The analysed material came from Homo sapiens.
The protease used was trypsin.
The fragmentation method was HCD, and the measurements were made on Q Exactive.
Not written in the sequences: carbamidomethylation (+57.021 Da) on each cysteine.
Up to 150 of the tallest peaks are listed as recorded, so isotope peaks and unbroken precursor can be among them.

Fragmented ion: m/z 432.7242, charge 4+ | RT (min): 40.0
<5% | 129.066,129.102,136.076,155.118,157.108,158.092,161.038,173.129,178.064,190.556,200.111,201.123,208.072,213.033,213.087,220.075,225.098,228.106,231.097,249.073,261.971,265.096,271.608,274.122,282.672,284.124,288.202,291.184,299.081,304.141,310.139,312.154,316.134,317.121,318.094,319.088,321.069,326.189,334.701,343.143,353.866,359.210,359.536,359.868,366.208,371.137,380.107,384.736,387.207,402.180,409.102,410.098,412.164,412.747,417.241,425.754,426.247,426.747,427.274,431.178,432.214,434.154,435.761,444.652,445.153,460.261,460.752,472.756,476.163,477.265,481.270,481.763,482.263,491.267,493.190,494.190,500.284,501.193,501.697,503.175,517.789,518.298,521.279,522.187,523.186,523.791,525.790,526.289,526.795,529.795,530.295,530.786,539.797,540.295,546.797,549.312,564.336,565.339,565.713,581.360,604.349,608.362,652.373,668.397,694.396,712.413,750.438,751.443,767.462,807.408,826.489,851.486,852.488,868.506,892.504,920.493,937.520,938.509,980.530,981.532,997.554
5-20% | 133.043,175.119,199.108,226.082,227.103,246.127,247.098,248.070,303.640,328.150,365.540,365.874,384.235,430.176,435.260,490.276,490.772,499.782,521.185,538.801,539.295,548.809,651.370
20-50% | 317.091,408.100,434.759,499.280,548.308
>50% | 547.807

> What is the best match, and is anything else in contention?
* SCCLIPQ[Deamidated]TVSHRLR	0.99

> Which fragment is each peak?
[(133.043, "imm(C(cam))"), (157.108, "y1-H2O"), (158.092, "y1-NH3"), (173.129, "int. TV-CO"), (175.119, "y1"), (199.108, "int. PQ[Deamidated]-CO"), (200.111, "int. PQ[Deamidated]-CO iso1"), (201.123, "int. TV"), (213.087, "int. Q[Deamidated]T-H2O"), (220.075, "a2"), (225.098, "int. SH"), (227.103, "int. PQ[Deamidated]"), (228.106, "int. PQ[Deamidated] iso1"), (231.097, "int. Q[Deamidated]T"), (246.127, "int. CL-CO"), (248.070, "b2"), (249.073, "b2 iso1"), (274.122, "int. CL"), (282.672, "y4-NH3^2+"), (288.202, "y2"), (291.184, "y4^2+"), (310.139, "int. PQ[Deamidated]T-H2O"), (321.069, "int. CC"), (326.189, "y5-NH3^2+"), (328.150, "int. PQ[Deamidated]T"), (334.701, "y5^2+"), (365.540, "y9^3+"), (365.874, "y9^3+ iso1"), (366.208, "y9^3+ iso2"), (380.107, "a3"), (384.235, "y6^2+"), (384.736, "y6^2+ iso1"), (387.207, "int. CLI"), (408.100, "b3"), (409.102, "b3 iso1"), (425.754, "y7-H2O^2+"), (426.247, "y7-NH3^2+"), (426.747, "y7-NH3^2+ iso1"), (427.274, "y3-NH3"), (434.154, "int. CCL"), (434.759, "y7^2+"), (435.260, "y7^2+ iso1"), (435.761, "y7^2+ iso2"), (490.276, "y8-H2O^2+"), (490.772, "y8-H2O^2+ iso1"), (493.190, "a4"), (494.190, "a4 iso1"), (499.280, "y8^2+"), (499.782, "y8^2+ iso1"), (500.284, "y8^2+ iso2"), (503.175, "b4-H2O"), (521.185, "b4"), (522.187, "b4 iso1"), (523.186, "b4 iso2"), (538.801, "y9-H2O^2+"), (539.295, "y9-NH3^2+"), (539.797, "y9-NH3^2+ iso1"), (540.295, "y9-NH3^2+ iso2"), (547.807, "y9^2+"), (548.308, "y9^2+ iso1"), (548.809, "y9^2+ iso2"), (549.312, "y9^2+ iso3"), (564.336, "y4-NH3"), (565.339, "y4-NH3 iso1"), (581.360, "y4"), (604.349, "y10^2+"), (651.370, "y5-NH3"), (652.373, "y5-NH3 iso1"), (668.397, "y5"), (750.438, "y6-NH3"), (751.443, "y6-NH3 iso1"), (767.462, "y6"), (851.486, "y7-NH3"), (852.488, "y7-NH3 iso1"), (868.506, "y7"), (980.530, "y8-NH3"), (981.532, "y8-NH3 iso1"), (997.554, "y8")]

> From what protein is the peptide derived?
Gamma-crystallin C (CRYGC, P07315), residues 78 to 91.

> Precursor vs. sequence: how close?
The theoretical value, m/z 432.7225, yields a relative error of +4.0 ppm.

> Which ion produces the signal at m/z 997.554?
m/z 997.554 is y8: the last 8 residues (QTVSHRLR), charge 1+.

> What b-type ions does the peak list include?
b2, b3 and b4.